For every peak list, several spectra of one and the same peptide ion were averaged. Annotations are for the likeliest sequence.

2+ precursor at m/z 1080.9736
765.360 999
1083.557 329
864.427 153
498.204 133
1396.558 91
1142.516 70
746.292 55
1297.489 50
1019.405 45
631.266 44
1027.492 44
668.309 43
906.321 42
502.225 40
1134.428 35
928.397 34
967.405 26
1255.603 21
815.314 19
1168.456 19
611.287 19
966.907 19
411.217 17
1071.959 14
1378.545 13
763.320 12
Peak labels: 498.204 = y3; 611.287 = y4; 668.309 = y5; 765.360 = y6; 864.427 = y7; 1027.492 = y8; 1142.516 = y9; 1255.603 = y10; 966.907 = y15++; 502.225 = b4; 631.266 = b5; 746.292 = b6; 906.321 = b7; 1019.405 = b8; 1134.428 = b9; 1297.489 = b10; 1396.558 = b11; 1378.545 = b11-H2O; 1071.959 = prec-H2O++; 967.405 = y15++ isotope
Assignment: VEC(+57.02)IEDC(+57.02)IDYVPGIC(+57.02)YR
Posterior probability: 0.99
PTMs: carbamidomethylation on C3, carbamidomethylation on C7 and carbamidomethylation on C15; Molecular formula: C92H141N23O31S3; Intensity explained: 82%; Bonds covered: 12 of 16; Residues the ladder does not order: V1-E2, C3-I4, C15-R17

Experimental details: organism=Zea mays. Fragmented by CID.